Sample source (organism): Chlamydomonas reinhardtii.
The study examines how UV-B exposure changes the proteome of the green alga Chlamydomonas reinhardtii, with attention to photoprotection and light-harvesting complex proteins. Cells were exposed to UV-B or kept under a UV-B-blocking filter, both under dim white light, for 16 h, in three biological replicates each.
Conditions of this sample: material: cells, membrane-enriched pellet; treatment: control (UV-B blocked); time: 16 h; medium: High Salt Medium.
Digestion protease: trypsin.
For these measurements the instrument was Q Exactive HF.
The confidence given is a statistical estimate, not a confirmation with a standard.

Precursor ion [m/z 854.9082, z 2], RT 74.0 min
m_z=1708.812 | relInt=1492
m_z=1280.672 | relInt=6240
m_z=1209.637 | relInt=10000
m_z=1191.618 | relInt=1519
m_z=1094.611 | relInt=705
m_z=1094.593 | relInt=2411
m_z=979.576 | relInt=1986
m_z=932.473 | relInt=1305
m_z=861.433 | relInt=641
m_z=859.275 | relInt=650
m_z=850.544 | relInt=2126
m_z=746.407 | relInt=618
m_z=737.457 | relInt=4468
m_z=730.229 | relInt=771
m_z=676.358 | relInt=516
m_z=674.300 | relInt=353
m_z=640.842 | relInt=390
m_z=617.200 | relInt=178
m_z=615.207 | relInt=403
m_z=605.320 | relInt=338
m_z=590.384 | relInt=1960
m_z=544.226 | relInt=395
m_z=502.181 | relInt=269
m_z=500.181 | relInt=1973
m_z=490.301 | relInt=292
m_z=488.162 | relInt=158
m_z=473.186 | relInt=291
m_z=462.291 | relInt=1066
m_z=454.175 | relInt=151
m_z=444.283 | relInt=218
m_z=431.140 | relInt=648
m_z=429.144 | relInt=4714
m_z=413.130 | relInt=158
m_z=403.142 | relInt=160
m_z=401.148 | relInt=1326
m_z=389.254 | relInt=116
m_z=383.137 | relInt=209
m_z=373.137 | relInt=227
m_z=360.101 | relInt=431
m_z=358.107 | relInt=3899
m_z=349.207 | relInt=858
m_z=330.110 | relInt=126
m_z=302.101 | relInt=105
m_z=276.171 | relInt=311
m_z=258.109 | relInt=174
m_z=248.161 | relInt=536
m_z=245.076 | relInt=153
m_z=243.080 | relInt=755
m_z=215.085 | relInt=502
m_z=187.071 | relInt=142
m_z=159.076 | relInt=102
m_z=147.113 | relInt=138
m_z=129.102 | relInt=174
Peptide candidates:
1. C[Pyro-carbamidomethyl]VDAADDEIFKLTTK	moderate, 75%
Measured neutral mass: 1707.802 Da
Fragment matches:
1209.637: y10
1280.672: y11
429.144: b4
737.457: y6
358.107: b3
850.544: y7
979.576: y8
500.181: b5
590.384: y5
1191.618: y10-H2O
1708.812: prec
401.148: a4
462.291: y4
349.207: y3
730.229: b7
243.080: b2
1094.611: y9
859.275: b8
431.140: internal ADDE
248.161: y2
676.358: y12(2+)
215.085: a2
360.101: internal DDE
615.207: b6
640.842: y11(2+)
605.320: y10(2+)
276.171: internal FK
490.301: internal FKLT
473.186: internal DDEI
373.137: internal DAAD
444.283: y4-H2O
129.102: y1-H2O
258.109: internal DAA
245.076: internal DE
187.071: internal DA
147.113: y1
330.110: a3
389.254: internal IFK
302.101: internal ADD
159.076: internal DA-CO